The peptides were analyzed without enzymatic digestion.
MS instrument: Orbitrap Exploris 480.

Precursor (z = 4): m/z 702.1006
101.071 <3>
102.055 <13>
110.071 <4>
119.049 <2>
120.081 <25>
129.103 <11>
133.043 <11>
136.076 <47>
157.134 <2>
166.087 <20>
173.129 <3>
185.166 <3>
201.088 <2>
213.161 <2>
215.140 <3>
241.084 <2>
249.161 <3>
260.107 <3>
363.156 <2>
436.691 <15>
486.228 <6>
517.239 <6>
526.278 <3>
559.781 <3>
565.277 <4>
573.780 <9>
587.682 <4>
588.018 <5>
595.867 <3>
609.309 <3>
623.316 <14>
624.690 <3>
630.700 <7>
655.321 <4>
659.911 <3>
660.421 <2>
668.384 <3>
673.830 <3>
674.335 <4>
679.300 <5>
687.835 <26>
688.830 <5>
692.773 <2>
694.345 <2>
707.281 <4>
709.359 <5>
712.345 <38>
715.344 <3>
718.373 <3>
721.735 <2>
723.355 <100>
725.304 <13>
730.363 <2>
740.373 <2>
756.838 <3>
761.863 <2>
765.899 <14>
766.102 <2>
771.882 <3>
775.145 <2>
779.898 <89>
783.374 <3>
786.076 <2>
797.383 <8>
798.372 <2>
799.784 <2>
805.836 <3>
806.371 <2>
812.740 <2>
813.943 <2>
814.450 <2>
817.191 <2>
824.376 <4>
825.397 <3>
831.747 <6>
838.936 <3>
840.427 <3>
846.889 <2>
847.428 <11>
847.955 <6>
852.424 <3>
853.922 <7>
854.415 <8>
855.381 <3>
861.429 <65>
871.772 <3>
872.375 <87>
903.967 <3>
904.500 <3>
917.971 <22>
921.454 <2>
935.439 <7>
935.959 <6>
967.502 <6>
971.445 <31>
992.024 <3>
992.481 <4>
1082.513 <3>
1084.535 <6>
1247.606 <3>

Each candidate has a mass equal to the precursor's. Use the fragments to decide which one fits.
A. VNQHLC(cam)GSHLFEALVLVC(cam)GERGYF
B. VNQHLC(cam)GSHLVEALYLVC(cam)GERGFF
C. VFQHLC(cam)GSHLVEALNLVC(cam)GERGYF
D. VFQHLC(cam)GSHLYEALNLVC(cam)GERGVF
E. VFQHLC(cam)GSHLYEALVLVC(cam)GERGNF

(B)

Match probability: 99%
What each peak is: 166.087 y1; 526.278 y4; 655.321 y5; 712.345 y6; 872.375 y7; 436.691 y7++; 971.445 y8; 486.228 y8++; 1084.535 y9; 517.239 b9++; 573.780 b10++; 623.316 b11++; 687.835 b12++; 723.355 b13++; 779.898 b14++; 861.429 b15++; 917.971 b16++; 967.502 b17++; 812.740 b21+++; 831.747 b22+++; 771.882 y13-H2O++; 852.424 b15-H2O++; 185.166 LV-CO internal; 201.088 EA internal; 213.161 LV internal; 260.107 VC(cam) internal; 101.071 Imm-Q; 102.055 Imm-E; 110.071 Imm-H; 120.081 Imm-F; 133.043 Imm-C(cam); 136.076 Imm-Y